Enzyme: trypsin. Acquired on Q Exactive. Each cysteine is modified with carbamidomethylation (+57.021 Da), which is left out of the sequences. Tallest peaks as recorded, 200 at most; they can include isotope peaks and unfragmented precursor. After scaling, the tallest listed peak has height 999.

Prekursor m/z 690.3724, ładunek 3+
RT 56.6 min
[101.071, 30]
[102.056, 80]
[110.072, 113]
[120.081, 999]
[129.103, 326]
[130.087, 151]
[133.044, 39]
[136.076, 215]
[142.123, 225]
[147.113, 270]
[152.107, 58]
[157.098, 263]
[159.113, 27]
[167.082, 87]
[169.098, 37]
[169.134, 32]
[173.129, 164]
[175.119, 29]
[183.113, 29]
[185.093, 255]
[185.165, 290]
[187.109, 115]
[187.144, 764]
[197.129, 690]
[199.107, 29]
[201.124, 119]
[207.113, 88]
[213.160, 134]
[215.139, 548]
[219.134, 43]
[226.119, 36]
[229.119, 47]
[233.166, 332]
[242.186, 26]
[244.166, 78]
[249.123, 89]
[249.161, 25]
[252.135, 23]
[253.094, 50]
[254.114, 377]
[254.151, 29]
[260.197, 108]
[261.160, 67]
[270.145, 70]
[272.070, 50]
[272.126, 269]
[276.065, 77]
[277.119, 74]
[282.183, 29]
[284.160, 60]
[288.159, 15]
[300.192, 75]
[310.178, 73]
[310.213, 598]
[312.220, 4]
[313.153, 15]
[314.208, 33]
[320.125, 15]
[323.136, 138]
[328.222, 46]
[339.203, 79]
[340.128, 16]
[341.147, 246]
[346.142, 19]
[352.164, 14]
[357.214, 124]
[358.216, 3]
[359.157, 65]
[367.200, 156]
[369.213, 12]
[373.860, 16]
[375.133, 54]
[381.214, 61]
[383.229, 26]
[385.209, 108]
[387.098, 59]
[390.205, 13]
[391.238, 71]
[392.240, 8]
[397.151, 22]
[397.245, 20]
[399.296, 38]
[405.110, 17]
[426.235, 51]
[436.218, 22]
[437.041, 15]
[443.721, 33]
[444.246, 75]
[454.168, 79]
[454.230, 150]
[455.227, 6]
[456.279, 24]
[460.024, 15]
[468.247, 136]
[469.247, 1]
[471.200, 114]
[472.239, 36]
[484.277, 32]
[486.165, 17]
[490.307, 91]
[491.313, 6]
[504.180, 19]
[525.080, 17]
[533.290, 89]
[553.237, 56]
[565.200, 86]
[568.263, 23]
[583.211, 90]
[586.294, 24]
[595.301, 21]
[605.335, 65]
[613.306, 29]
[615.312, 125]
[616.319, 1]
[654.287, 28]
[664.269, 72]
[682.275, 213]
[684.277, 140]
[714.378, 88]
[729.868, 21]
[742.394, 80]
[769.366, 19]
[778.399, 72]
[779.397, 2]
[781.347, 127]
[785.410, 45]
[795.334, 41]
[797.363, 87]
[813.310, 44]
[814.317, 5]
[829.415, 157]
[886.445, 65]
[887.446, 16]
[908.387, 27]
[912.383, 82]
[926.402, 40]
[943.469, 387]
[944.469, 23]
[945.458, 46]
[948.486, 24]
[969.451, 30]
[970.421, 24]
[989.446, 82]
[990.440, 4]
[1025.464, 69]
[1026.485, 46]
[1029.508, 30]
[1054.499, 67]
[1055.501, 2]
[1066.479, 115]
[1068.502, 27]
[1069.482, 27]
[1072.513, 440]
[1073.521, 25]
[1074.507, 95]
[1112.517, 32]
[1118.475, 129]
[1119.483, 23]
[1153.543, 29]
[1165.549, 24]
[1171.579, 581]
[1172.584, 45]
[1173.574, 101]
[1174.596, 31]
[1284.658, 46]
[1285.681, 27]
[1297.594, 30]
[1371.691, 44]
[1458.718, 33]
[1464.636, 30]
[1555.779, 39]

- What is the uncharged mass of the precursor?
  2068.095 Da = 3 × (m/z − 1.00728).

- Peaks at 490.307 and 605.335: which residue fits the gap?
  Gap of 115.028 observed, consistent with residue mass 115.027 for aspartate (D).

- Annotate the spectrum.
  147.11 (y1) | 260.20 (y2) | 391.24 (y3) | 490.31 (y4) | 605.34 (y5) | 742.39 (y6) | 886.45 (y8) | 943.47 (y9) | 472.24 (y9^2) | 1072.51 (y10) | 1171.58 (y11) | 586.29 (y11^2) | 1284.66 (y12) | 1371.69 (y13) | 1458.72 (y14) | 729.87 (y14^2) | 1555.78 (y15) | 778.40 (y15^2) | 215.14 (b2) | 328.22 (b3) | 129.10 (y1-H2O) | 130.09 (y1-NH3) | 242.19 (y2-H2O) | 1054.50 (y10-H2O) | 197.13 (b2-H2O) | 310.21 (b3-H2O) | 187.14 (a2) | 254.11 (internal SPS-H2O) | 270.15 (internal SSI-H2O) | 272.13 (internal SPS) | 282.18 (internal LVS-H2O) | 284.16 (internal VSP) | 288.16 (internal SSI) | 300.19 (internal LVS) | 314.21 (internal TLV) | 340.13 (internal SHD) | 346.14 (internal DVM) | 352.16 (internal HDV) | 359.16 (internal SPSS) | 385.21 (internal PSSI) | 397.25 (internal LVSP) | 484.28 (internal PSSIV) | 102.06 (Imm-E) | 110.07 (Imm-H) | 392.24 (y3 iso1) | 491.31 (y4 iso1) | 887.45 (y8 iso1) | 944.47 (y9 iso1) | 1055.50 (y10-H2O iso1) | 1073.52 (y10 iso1) | 1172.58 (y11 iso1)

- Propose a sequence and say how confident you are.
  1) ITLVSPSSIVEGGSHDVMLK (99%)
Probable co-eluting peptide: IFECDVFSAYK (2+, m/z 689.82): 261.16 (b2) | 310.18 (y2) | 381.21 (y3) | 390.21 (b3) | 468.25 (y4) | 615.31 (y5) | 829.42 (y7) | 989.45 (y8)